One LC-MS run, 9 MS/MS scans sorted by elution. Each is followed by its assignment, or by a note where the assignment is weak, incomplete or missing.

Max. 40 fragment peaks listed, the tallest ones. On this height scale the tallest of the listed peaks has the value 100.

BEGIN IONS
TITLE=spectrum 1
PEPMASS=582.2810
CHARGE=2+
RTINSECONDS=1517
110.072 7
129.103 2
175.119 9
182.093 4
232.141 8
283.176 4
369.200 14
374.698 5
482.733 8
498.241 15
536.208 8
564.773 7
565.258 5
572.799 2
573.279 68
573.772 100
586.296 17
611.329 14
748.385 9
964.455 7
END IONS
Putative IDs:
- QAESHLEHGR, probability 75%
- QASEHLEHGR, probability 10%
More than one sequence is compatible with the scan.
Explained peaks under the best match: 175.119 (y1); 232.141 (y2); 369.200 (y3); 498.241 (y4); 611.329 (y5); 748.385 (y6); 374.698 (y6++); 964.455 (y8); 482.733 (y8++); 182.093 (b2-H2O); 536.208 (b5-NH3); 573.279 (parent-H2O++); 573.772 (parent-NH3++); 110.072 (H immonium)

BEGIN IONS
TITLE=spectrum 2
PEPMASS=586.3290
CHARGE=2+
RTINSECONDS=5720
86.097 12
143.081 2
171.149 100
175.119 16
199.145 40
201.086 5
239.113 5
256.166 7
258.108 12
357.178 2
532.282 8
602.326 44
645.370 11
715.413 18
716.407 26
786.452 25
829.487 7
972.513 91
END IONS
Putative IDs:
- VVGEAIGQIER as its M+1 isotope, probability 98%
Explained peaks: 175.119 (y1); 602.326 (y5); 715.413 (y6); 786.452 (y7); 972.513 (y9); 199.145 (b2); 256.166 (b3); 171.149 (a2); 201.086 (int. EA); 258.108 (int. GEA); 357.178 (int. VGEA); 86.097 (L/I immonium)

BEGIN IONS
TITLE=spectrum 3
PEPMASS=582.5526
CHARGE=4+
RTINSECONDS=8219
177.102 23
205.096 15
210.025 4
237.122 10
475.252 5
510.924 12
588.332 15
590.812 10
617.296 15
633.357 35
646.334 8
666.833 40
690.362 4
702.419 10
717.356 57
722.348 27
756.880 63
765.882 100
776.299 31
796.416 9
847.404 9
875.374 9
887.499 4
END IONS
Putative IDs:
- DKLIYYPTVTREPFENQGR as its M+1 isotope, probability 90%
Explained peaks: 847.404 (y7); 617.296 (y10++); 666.833 (y11++); 717.356 (y12++); 765.882 (y13++); 510.924 (y13+++); 633.357 (b5); 796.416 (b6); 756.880 (y13-H2O++)

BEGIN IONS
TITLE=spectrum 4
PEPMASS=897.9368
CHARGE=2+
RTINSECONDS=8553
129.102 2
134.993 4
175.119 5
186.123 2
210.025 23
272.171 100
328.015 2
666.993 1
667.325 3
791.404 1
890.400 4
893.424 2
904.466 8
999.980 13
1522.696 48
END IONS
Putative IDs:
- RILMAGFDGYPGEDPR as its M+1 isotope, probability 60%
- something unlisted, probability 40%
Explained peaks: 175.119 (y1); 272.171 (y2); 890.400 (y8); 904.466 (b8); 1522.696 (b14)

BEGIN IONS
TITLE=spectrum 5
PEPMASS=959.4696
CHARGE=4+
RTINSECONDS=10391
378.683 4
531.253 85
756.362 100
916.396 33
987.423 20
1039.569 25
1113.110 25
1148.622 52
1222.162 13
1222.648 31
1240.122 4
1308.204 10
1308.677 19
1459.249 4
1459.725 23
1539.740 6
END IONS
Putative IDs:
- INQLVVRPTLQTTRDDNIFAFGDC(cam)AAC(cam)PQPGSDR as its M+2 isotope, probability 90%
Explained peaks: 531.253 (y5); 756.362 (y7); 378.683 (y7++); 916.396 (y8); 987.423 (y9); 1039.569 (b18++); 1113.110 (b19++); 1148.622 (b20++); 1222.162 (b21++); 1308.204 (b23++); 1459.249 (b26++)

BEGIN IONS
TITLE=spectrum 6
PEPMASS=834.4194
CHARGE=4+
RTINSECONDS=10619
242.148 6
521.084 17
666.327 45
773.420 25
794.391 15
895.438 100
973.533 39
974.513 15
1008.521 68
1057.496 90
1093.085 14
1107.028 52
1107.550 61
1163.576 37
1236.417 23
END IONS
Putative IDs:
- IQADNAHLDDKQGVATYTGDVIITQGSMMIK as its M+1 isotope, probability 60%
- something unlisted, probability 40%
Explained peaks: 666.327 (y6); 794.391 (y7); 895.438 (y8); 1008.521 (y9); 242.148 (b2); 1057.496 (b20++); 1107.028 (b21++); 1163.576 (b22++)

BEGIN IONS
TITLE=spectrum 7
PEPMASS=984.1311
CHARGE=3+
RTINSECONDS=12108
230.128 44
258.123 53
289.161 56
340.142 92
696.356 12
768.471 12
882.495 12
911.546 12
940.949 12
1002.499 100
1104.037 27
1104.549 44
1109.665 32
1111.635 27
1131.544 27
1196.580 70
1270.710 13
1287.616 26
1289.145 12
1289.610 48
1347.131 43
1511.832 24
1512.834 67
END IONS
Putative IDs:
- AWDGQGQTLIADLEWENGKQTGFDNR as its M+1 isotope, probability 50%
- AWDGQ(deam)GQTLIADLEWENGKQTGFDNR, probability 5%
- something unlisted, probability 45%
A deamidated peptide is hard to tell from a heavier isotope of the unmodified one.
Explained peaks under the best match: 289.161 (y2); 1104.037 (y19++); 1196.580 (y21++); 258.123 (b2); 230.128 (a2); 1104.549 (y19++ 13C)

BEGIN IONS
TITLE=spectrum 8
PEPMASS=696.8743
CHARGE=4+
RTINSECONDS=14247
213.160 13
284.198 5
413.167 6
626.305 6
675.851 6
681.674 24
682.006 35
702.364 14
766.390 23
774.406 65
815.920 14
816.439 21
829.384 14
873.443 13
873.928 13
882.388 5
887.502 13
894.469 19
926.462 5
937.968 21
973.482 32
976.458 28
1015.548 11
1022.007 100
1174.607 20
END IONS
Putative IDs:
- VLALASALPAEDVQFYYQMGLIGRR as its M+3 isotope, probability 90%
Explained peaks: 702.364 (y11++); 766.390 (y12++); 815.920 (y13++); 873.443 (y14++); 937.968 (y15++); 973.482 (y16++); 1022.007 (y17++); 681.674 (y17+++); 213.160 (b2); 284.198 (b3); 413.167 (int. PAED); 682.006 (y17+++ 13C)

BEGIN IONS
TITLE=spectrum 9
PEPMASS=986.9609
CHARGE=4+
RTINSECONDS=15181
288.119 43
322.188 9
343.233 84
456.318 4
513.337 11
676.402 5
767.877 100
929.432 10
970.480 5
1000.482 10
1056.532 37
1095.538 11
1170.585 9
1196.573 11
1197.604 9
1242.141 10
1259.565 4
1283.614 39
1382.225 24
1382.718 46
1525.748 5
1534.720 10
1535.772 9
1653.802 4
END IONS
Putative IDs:
- LNFPDQDVAC(cam)VTGEGSIQMN(deam)IQELSTC(cam)MQYGLPVK as its M+1 isotope, probability 50%
- LNFPDQDVAC(cam)VTGEGSIQMNIQELSTC(cam)MQYGLPVK as its M+2 isotope, probability 20%
- LNFPDQDVAC(cam)VTGEGSIQ(deam)MNIQELSTC(cam)MQYGLPVK as its M+1 isotope, probability 15%
- something unlisted, probability 15%
A deamidated peptide is hard to tell from a heavier isotope of the unmodified one.
Explained peaks under the best match: 343.233 (y3); 456.318 (y4); 513.337 (y5); 676.402 (y6); 1095.538 (y9); 1196.573 (y10); 1283.614 (y11); 1525.748 (y13); 1653.802 (y14); 929.432 (b8); 1000.482 (b9); 1259.565 (b11); 288.119 (int. TGE)

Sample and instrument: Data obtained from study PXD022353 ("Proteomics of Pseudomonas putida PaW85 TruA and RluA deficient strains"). Source species: Pseudomonas putida KT2440. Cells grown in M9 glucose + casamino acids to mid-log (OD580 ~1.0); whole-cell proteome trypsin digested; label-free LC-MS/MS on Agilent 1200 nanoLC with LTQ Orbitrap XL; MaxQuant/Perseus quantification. Sample conditions: strain: PaW85 (KT2440 isogenic); material: whole cells; genotype: wild type; medium: M9 glucose + casamino acids; time: mid-log phase. Digested with trypsin. Spectra were acquired on LTQ Orbitrap XL.